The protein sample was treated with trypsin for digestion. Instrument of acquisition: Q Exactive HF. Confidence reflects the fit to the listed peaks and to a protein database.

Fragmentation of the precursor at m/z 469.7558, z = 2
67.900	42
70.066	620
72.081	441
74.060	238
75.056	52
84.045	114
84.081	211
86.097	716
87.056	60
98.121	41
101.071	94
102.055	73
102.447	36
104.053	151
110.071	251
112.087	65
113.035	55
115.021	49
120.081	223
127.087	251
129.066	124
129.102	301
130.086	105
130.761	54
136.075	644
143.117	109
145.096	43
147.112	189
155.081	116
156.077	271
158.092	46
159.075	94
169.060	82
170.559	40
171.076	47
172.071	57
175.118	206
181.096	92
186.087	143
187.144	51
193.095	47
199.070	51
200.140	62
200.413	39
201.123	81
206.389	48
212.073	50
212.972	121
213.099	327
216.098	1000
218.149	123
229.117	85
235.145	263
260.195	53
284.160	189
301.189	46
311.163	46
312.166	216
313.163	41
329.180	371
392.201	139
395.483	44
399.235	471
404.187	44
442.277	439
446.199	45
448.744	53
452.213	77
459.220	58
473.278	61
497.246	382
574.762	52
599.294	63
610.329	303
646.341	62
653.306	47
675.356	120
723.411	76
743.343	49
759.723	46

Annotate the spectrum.
156.08 y1 +H; 213.10 y2 +G; 312.17 y3 +V; 497.25 y5 +GQ; 610.33 y6 +L; 723.41 y7 +I; 216.10 b2 +TN; 329.18 b3 +I; 199.07 b2-NH3; 74.06 a1; 301.19 a3; 72.08 immonium V; 84.05 immonium Q-NH3; 86.10 immonium L/I; 87.06 immonium N; 101.07 immonium Q; 110.07 immonium H

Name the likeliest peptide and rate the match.
1) TNILGQVGH, probability 0.99